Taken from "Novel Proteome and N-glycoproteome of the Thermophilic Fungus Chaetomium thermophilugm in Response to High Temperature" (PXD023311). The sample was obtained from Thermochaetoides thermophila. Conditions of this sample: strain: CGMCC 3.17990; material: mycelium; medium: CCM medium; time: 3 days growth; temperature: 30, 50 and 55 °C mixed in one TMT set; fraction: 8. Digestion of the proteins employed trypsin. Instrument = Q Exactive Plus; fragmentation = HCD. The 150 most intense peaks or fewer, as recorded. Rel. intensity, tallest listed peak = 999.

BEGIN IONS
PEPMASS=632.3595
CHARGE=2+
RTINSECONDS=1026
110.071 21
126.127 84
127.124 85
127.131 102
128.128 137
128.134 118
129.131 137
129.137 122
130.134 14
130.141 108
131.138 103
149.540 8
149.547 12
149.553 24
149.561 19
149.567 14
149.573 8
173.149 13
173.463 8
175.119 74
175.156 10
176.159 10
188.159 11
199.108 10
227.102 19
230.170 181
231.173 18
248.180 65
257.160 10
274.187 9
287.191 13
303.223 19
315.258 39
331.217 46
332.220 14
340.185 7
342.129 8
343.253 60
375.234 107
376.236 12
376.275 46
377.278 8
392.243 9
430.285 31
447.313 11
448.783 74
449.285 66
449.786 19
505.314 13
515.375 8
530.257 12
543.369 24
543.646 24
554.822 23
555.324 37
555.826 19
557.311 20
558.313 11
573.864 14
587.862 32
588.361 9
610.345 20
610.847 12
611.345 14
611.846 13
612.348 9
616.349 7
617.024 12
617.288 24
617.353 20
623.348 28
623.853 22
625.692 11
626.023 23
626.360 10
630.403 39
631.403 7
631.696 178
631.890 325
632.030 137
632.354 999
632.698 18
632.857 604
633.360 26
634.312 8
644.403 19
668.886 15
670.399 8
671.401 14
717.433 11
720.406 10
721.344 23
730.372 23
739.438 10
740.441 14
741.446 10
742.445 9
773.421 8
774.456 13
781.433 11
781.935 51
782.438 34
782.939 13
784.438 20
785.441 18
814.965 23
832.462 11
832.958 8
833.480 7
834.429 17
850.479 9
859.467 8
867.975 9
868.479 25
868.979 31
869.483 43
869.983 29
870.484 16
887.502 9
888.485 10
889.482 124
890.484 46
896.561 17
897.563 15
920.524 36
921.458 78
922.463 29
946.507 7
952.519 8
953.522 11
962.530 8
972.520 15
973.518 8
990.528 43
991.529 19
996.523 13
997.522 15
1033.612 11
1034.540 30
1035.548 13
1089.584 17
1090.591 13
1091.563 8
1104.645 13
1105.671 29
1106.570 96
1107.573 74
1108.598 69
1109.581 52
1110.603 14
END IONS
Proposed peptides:
1. (+229.16)-LSLSSGDTVR, 99%
Molecular formula: C50[13C]4H95N14[15N]O19
Calculated monoisotopic mass: 1262.7033 Da
Error: +0.9 ppm
Source protein: Rab proteins geranylgeranyltransferase (CTHT_0014290, G0S1P0)
Location: 292-301
Taxon: Chaetomium thermophilum
Measured neutral mass: 1262.704 Da
Marked peaks:
precursor^2: 632.35
precursor^2 13C: 632.86
intact tag: 230.17
tag reporter: 129.13
tag reporter: 128.13
b7: 889.48
tag reporter: 129.14
tag reporter: 128.13
tag reporter: 130.14
y3: 375.23
tag reporter: 131.14
tag reporter: 127.13
tag reporter: 127.12
tag reporter: 126.13
y9: 921.46
y1: 175.12
b1: 343.25
b7 13C: 890.48
b8: 990.53
a1: 315.26
b4: 630.40
b2: 430.29
y9 13C: 922.46
precursor-18^2: 623.35
precursor^2 13C2: 633.36
b3: 543.37
y6-17: 617.29
y7: 721.34
precursor-18^2 13C: 623.85
b8 13C: 991.53
intact tag 13C: 231.17
y8: 834.43
b8-18: 972.52
tag reporter: 130.13
b6: 774.46
y3 13C: 376.24
y5-17: 530.26
b5: 717.43
y2-17: 257.16
y2: 274.19
b8-18 13C: 973.52
a8: 962.53
y6: 634.31
a3: 515.38
b4 13C: 631.40